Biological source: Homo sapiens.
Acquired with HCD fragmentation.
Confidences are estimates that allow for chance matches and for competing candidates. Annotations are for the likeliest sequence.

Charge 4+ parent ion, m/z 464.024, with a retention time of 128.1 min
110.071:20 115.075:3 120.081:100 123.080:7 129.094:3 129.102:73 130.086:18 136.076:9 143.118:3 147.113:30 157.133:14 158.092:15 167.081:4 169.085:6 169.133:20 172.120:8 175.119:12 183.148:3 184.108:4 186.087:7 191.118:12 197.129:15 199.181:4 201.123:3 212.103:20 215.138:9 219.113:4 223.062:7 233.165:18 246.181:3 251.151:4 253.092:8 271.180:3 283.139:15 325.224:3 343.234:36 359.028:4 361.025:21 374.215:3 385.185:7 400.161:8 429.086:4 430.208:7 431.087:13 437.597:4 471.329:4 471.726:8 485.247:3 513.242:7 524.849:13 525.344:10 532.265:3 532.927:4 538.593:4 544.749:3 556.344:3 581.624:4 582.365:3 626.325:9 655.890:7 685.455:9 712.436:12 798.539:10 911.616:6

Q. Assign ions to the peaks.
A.
- 110.071: immonium H
- 120.081: immonium F
- 129.102: y1-H2O
- 130.086: y1-NH3
- 147.113: y1
- 158.092: internal NA-CO
- 169.133: internal PV-CO
- 172.120: y3 2+
- 184.108: a2
- 186.087: internal NA
- 191.118: internal AF-CO
- 197.129: internal PV
- 212.103: b2
- 215.138: internal LT
- 219.113: internal AF
- 246.181: y2
- 251.151: internal HL
- 253.092: internal DH
- 283.139: b3
- 325.224: y3-H2O
- 343.234: y3
- 400.161: internal FDH
- 430.208: b4
- 437.597: y11 3+
- 471.329: y4
- 471.726: b8 2+
- 513.242: internal LFDH
- 524.849: y9 2+
- 582.365: y10 2+
- 626.325: b11-H2O 2+
- 655.890: y11 2+
- 685.455: y6
- 712.436: y12 2+
- 798.539: y7
- 911.616: y8

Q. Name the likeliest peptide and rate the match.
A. PNAFLFDHLLTLKPVK
Estimated probability: 0.99

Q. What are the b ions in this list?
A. b2, b3, b4 and b8.

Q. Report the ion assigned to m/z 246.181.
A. The identity of the m/z 246.181 peak is y2: the last 2 residues (VK), charge 1+.

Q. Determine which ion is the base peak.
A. The ion immonium F accounts for m/z 120.081: the immonium ion of phenylalanine.